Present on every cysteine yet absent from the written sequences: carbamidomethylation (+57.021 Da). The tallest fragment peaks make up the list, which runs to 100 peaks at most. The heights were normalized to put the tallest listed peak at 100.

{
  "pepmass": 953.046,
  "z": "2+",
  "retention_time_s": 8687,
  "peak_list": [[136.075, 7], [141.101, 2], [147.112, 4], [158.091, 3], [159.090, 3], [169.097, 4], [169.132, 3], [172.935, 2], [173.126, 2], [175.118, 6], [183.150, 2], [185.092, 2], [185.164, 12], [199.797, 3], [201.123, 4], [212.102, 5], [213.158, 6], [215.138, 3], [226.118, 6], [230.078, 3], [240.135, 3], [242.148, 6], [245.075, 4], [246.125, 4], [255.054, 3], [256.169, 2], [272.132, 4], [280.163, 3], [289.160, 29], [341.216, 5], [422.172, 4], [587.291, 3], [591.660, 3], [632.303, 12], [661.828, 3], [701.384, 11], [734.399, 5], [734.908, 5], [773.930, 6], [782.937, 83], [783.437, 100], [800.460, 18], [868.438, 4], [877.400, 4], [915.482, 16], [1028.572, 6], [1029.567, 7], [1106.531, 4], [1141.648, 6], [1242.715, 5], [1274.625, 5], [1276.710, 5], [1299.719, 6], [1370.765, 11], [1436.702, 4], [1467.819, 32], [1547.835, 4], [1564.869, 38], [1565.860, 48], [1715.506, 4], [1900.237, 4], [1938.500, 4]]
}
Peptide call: VLQPPAGTLLDVLALDNR
Assignment confidence: 99%
Alternative assignments: none found
Mods: none; Calculated monoisotopic mass: 1904.0731 Da; Explained intensity: 80%; Bond coverage: 13 of 17; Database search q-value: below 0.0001; Precursor neutral mass: 1904.077 Da; Residues the ladder does not order: V1-L2, L13-D16
Peak assignments: y7-NH3 783.437, y15++ 782.937, y15 M+1 1565.860, y15 1564.869, y14 1467.819, y2 289.160, y7 800.460, y8 915.482, a2 185.164, y13 1370.765, y6 701.384, y9 M+1 1029.567, internal-QP 226.118, y9 1028.572, y12 1299.719, y1 175.118, b2 213.158, internal-LQ 242.148, y10 1141.648, y15-H2O++ 773.930, y11 1242.715, b3 341.216, y14++ 734.399, y15-NH3 1547.835, y2-NH3 272.132, internal-PA 169.097, internal-TL 215.138, internal-DN 230.078, y1-NH3 158.091, internal-PA-CO 141.101

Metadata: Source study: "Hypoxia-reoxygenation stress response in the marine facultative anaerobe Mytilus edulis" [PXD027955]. The biological source of the sample is Mytilus edulis. Recorded for this sample: material: digestive gland mitochondria; extract: phosphoprotein enrichment; treatment: normoxic control. Protein cleavage by trypsin. Measured on Q Exactive.